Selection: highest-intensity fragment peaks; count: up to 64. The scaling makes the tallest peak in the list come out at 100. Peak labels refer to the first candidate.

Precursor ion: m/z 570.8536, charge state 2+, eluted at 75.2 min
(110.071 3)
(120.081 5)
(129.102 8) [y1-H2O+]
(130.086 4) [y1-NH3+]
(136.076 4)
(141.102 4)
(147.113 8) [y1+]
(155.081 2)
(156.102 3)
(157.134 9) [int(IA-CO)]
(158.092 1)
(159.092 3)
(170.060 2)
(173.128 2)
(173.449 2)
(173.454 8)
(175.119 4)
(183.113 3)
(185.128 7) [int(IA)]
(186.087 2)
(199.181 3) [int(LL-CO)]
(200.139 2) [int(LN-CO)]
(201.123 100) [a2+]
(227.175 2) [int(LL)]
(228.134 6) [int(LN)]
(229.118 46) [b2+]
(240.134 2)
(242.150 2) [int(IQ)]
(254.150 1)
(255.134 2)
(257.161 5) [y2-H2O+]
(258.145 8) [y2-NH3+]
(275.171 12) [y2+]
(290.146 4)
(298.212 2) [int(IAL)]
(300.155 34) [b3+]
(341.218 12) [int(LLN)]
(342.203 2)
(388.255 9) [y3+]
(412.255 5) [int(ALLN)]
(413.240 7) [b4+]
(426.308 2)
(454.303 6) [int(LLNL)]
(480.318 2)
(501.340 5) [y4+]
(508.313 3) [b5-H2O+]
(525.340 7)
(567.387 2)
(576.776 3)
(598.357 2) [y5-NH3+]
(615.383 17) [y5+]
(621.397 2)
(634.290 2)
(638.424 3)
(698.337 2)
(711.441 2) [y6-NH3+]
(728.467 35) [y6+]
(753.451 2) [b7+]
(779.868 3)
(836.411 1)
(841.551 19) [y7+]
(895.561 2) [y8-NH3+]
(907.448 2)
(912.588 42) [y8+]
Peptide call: DIALLNLIQK (99%)
PTMs: none
Molecular formula: C52H93N13O15
Calculated monoisotopic mass: 1139.6914 Da
Backbone bonds with an ion: 8 of 9
Taxon: Sulfurospirillum multivorans

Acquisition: Species in the dataset: Sulfurospirillum multivorans and Sulfurospirillum cavolei NBRC 109482. Conditions of this sample: material: cells; extract: crude extract, short SDS gel cleanup. Protease for the digest: trypsin. Acquired on Orbitrap Fusion with HCD.